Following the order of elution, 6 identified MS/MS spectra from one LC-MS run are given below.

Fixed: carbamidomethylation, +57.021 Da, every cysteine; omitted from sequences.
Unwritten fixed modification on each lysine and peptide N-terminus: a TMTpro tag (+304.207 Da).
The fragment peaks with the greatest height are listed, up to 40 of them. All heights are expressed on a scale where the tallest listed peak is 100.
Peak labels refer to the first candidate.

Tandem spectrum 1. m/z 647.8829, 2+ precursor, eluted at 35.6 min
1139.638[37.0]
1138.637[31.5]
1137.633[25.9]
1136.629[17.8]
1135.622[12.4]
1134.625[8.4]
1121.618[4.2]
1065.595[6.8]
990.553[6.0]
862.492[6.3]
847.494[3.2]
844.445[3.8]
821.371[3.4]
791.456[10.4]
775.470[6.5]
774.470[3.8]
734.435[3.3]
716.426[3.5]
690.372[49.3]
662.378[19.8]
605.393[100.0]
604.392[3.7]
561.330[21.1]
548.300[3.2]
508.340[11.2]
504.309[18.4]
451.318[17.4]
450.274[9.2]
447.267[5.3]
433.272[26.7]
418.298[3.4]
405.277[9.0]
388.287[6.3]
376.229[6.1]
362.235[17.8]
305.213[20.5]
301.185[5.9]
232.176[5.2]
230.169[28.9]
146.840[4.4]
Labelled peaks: 451.318 = y1 +K | 508.340 = y2 +G | 605.393 = y3 +P | 734.435 = y4 +E | 791.456 = y5 +G | 862.492 = y6 +A | 362.235 = b1 +G | 433.272 = b2 +A | 504.309 = b3 +A | 561.330 = b4 +G | 690.372 = b5 +E | 844.445 = b7 +PG | 716.426 = y4-H2O | 405.277 = a2 | 662.378 = a5 | 305.213 = tag ion
Peptide call: GAAGEPGK
Probability: 0.99
Modifications: only the fixed ones
Elemental formula: C44[13C]14H97N11[15N]4O17
Calculated mass: 1293.7538 Da
Share of listed intensity explained: 58%
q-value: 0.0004
Protein match: Collagen alpha-1(I) chain (COL1A1, P02452)

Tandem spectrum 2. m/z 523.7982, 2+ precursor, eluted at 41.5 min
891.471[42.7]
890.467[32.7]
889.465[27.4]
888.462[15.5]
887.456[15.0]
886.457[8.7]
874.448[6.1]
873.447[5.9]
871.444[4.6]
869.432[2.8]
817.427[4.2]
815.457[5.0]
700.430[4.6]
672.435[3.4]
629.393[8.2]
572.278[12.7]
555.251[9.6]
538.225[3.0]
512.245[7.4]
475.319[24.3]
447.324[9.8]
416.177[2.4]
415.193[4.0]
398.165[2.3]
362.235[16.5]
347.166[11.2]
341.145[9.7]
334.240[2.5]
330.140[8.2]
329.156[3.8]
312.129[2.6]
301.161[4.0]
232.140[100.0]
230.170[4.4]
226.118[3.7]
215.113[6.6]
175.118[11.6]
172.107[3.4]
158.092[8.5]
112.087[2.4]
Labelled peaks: 175.118 = y1 +R | 232.140 = y2 +G | 347.166 = y3 +D | 572.278 = y6 +PGA | 362.235 = b1 +G | 475.319 = b2 +L | 629.393 = b4 +PG | 700.430 = b5 +A | 815.457 = b6 +D | 158.092 = y1-NH3 | 215.113 = y2-NH3 | 329.156 = y3-H2O | 330.140 = y3-NH3 | 555.251 = y6-NH3 | 334.240 = a1 | 447.324 = a2 | 672.435 = a5 | 226.118 = PGA internal | 341.145 = PGAD internal | 398.165 = PGADG internal | 112.087 = Imm-R-NH3
Peptide call: GLPGADGR
Probability: 0.99
Modifications: only the fixed ones
Elemental formula: C38[13C]7H76N12[15N]2O14
Calculated mass: 1045.5841 Da
Share of listed intensity explained: 57%
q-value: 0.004
Protein match: Collagen alpha-2(I) chain (COL1A2, P08123)

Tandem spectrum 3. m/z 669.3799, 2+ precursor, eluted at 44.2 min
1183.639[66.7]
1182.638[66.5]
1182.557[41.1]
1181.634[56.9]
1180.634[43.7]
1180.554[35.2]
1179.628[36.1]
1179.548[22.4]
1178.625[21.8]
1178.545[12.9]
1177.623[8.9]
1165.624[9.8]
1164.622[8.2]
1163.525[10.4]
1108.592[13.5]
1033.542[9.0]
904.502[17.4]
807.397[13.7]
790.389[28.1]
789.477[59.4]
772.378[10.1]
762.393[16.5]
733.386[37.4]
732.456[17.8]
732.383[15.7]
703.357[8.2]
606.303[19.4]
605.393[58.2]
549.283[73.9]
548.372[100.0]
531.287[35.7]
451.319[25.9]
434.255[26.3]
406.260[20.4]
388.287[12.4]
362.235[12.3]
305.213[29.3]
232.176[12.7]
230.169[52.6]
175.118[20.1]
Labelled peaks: 451.319 = y1 +K | 548.372 = y2 +P | 732.456 = y4 +PS | 789.477 = y5 +G | 904.502 = y6 +D | 434.255 = b1 +E | 549.283 = b2 +D | 606.303 = b3 +G | 703.357 = b4 +P | 790.389 = b5 +S | 772.378 = b5-H2O | 406.260 = a1 | 762.393 = a5 | 305.213 = tag ion
Peptide call: EDGPSPK
Probability: 0.99
Modifications: only the fixed ones
Elemental formula: C46[13C]14H98N10[15N]4O19
Calculated mass: 1336.7484 Da
Share of listed intensity explained: 38%
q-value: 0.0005
Protein match: Endosialin (CD248, Q9HCU0)

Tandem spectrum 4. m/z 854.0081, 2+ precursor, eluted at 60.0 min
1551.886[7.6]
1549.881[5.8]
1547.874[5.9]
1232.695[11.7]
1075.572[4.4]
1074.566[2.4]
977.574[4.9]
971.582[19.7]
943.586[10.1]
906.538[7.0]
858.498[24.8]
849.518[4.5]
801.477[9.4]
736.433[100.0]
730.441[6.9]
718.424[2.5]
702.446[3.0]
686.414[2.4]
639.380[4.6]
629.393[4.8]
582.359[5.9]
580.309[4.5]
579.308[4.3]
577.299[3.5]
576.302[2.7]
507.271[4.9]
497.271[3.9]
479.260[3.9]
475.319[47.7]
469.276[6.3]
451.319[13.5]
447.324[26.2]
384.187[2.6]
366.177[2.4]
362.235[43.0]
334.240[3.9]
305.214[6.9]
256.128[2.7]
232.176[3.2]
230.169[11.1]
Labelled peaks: 451.319 = y1 +K | 582.359 = y2 +M | 639.380 = y3 +G | 736.433 = y4 +P | 849.518 = y5 +L | 906.538 = y6 +G | 977.574 = y7 +A | 1232.695 = y10 +PGT | 362.235 = b1 +G | 475.319 = b2 +L | 629.393 = b4 +PG | 730.441 = b5 +T | 801.477 = b6 +A | 858.498 = b7 +G | 971.582 = b8 +L | 718.424 = y4-H2O | 334.240 = a1 | 447.324 = a2 | 702.446 = a5 | 943.586 = a8 | 256.128 = PGT internal | 384.187 = PGTAG internal | 497.271 = PGTAGL internal | 305.214 = tag ion
Peptide call: GLPGTAGLPGMK
Probability: 0.99
Modifications: only the fixed ones
Elemental formula: C64[13C]14H133N15[15N]4O20S
Calculated mass: 1706.0046 Da
Share of listed intensity explained: 83%
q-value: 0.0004
Protein match: Collagen alpha-1(I) chain (COL1A1, P02452)

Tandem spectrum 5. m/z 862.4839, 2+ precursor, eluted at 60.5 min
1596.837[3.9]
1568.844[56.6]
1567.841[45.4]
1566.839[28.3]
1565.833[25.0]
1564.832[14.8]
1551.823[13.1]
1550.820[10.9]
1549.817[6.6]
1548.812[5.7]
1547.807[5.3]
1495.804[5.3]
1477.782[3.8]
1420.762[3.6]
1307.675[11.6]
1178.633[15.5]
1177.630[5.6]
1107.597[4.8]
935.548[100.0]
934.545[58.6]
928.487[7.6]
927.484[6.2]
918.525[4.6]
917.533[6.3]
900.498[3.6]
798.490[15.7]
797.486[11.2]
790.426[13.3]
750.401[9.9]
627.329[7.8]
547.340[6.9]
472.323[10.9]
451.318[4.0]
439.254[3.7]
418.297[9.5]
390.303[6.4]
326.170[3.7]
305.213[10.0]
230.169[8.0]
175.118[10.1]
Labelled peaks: 175.118 = y1 +R | 472.323 = y4 +LLA | 797.486 = y7 +PVE | 934.545 = y8 +H | 1177.630 = y11 +AGD | 418.297 = b1 +L | 547.340 = b2 +E | 790.426 = b5 +AGD | 927.484 = b6 +H | 390.303 = a1 | 326.170 = PVE internal | 439.254 = PVEL internal | 305.213 = tag ion
Peptide call: LEAGDHPVELLAR
Probability: 0.99
Modifications: only the fixed ones
Elemental formula: C70[13C]7H127N19[15N]2O23
Calculated mass: 1722.9589 Da
Share of listed intensity explained: 27%
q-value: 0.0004
Protein match: SPARC (SPARC, P09486)

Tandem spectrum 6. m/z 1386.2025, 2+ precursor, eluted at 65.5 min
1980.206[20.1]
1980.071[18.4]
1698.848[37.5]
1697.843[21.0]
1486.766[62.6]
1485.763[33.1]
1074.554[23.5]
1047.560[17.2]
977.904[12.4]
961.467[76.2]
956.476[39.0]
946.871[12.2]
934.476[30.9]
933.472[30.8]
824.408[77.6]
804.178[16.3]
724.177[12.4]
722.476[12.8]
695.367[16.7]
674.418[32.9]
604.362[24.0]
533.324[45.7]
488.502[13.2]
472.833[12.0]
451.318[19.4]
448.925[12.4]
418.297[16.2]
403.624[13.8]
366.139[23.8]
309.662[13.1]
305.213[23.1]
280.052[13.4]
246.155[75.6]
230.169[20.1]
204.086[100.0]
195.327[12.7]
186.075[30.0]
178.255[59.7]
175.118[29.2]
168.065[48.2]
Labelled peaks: 175.118 = y1 +R | 246.155 = y2 +A | 956.476 = y10 | 1485.763 = y15 | 1697.843 = y17 +PD | 695.367 = b3 +FNE | 824.408 = b4 +E | 961.467 = b5 +H | 1074.554 = b6 +I | 1698.848 = b12-H2O | 933.472 = a5 | 305.213 = tag ion | 934.476 = a5 isotope
Peptide call: FNEEHIPDSPFVVPVASPSGDAR
Probability: 0.90
Modifications: only the fixed ones
Elemental formula: C118[13C]7H188N30[15N]2O39
Calculated mass: 2770.3887 Da
Share of listed intensity explained: 43%
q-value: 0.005
Protein match: Filamin-A (FLNA, P21333)

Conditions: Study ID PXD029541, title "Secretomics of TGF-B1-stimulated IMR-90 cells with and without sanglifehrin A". Sample source (organism): Homo sapiens. The study asks whether the natural product sanglifehrin A, which targets the collagen chaperone cyclophilin B, reduces collagen secretion by activated myofibroblasts. The secreted proteins of TGF-beta1-stimulated IMR-90 lung fibroblasts, with and without sanglifehrin A, were profiled by TMT-labelled quantitative proteomics. Each run holds a fraction of one multiplexed pool. Experimental condition: strain: IMR-90; material: lung fibroblast culture supernatant (secretome); method: TMT multiplexed, Orbitrap Fusion Lumos; extract: tryptic peptides. Enzymatic digestion was performed using trypsin.